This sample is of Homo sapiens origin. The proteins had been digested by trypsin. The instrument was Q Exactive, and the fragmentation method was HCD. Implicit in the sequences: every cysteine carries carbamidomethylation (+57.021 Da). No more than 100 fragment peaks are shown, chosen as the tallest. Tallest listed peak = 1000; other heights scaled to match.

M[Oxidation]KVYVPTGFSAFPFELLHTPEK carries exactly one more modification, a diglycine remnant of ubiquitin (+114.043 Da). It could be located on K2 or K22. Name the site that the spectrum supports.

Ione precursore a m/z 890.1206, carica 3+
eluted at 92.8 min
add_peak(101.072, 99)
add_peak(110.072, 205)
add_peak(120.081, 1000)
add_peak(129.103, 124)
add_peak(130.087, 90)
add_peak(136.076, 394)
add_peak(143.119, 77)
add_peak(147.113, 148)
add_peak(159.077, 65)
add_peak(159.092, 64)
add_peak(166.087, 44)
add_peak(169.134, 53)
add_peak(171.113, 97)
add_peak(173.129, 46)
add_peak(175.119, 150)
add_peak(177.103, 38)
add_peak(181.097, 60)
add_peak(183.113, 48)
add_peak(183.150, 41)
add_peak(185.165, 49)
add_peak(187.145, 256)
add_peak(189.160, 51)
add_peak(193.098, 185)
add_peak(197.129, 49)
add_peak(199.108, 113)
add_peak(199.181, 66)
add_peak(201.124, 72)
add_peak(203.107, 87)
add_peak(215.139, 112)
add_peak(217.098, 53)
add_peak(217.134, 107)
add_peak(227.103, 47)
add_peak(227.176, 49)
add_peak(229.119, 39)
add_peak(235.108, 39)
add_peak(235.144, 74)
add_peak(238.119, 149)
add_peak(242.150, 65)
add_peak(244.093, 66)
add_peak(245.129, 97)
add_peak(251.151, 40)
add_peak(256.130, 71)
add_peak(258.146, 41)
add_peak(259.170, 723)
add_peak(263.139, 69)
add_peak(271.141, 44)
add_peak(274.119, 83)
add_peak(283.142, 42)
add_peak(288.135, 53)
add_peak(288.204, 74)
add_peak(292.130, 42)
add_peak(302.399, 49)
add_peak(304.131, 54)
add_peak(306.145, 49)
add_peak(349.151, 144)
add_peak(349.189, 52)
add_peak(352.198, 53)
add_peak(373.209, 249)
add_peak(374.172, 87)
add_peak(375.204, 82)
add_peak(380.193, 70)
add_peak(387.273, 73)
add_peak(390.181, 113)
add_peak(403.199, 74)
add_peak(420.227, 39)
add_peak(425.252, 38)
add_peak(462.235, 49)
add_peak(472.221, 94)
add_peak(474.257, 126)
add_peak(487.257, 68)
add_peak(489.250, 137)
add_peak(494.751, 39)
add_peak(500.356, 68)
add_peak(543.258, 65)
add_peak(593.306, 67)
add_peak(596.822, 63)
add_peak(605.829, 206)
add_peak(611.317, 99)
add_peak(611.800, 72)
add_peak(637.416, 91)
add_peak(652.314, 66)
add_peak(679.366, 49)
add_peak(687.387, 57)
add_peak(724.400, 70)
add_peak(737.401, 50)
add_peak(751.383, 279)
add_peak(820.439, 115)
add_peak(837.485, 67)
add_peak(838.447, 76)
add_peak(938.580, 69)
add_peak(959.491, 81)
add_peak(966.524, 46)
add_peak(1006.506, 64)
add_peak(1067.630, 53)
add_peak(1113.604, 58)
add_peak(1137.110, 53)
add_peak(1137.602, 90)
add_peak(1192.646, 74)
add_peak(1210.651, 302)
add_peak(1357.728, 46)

Fits K2, not K22: y3 at 373.209, b5 at 751.383 and y10 at 1210.651. The site is K2: M[Oxidation]K[GG]VYVPTGFSAFPFELLHTPEK.

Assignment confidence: high, 99%
Annotation:
| m/z | ion |
|---|---|
| 147.113 | y1 |
| 373.209 | y3 |
| 474.257 | y4 |
| 611.317 | y5 |
| 724.400 | y6 |
| 837.485 | y7 |
| 966.524 | y8 |
| 1113.604 | y9 |
| 1210.651 | y10 |
| 605.829 | y10(2+) |
| 1357.728 | y11 |
| 679.366 | y11(2+) |
| 959.491 | y17(2+) |
| 390.181 | b2 |
| 489.250 | b3 |
| 245.129 | b3(2+) |
| 652.314 | b4 |
| 751.383 | b5 |
| 1006.506 | b8 |
| 129.103 | y1-H2O |
| 130.087 | y1-NH3 |
| 258.146 | y2-H2O |
| 229.119 | y4-NH3(2+) |
| 593.306 | y5-H2O |
| 1192.646 | y10-H2O |
| 596.822 | y10-H2O(2+) |
| 425.252 | b3-CH4SO |
| 472.221 | b3-NH3 |
| 687.387 | b5-CH4SO |
| 494.751 | b8-H2O(2+) |
| 611.800 | b10-H2O(2+) |
| 159.077 | TG internal |
| 169.134 | VP-CO internal |
| 171.113 | PT-CO internal |
| 181.097 | PT-H2O internal |
| 197.129 | VP internal |
| 199.108 | PT internal |
| 199.181 | LL-CO internal |
| 217.098 | FS-H2O internal |
| 227.103 | PE internal |
| 227.176 | LL internal |
| 235.108 | FS internal |
| 235.144 | VY-CO internal |
| 238.119 | PTG-H2O internal |
| 251.151 | LH internal |
| 256.130 | PTG internal |
| 263.139 | VY internal |
| 274.119 | GFS-H2O internal |
| 288.135 | TGF-H2O internal |
| 292.130 | GFS internal |
| 306.145 | TGF internal |
| 352.198 | LHT internal |
| 374.172 | PFE internal |
| 403.199 | PTGF internal |
| 487.257 | PFEL internal |
| 737.401 | PFELLH internal |
| 110.072 | imm. H |
| 120.081 | imm. F |
| 136.076 | imm. Y |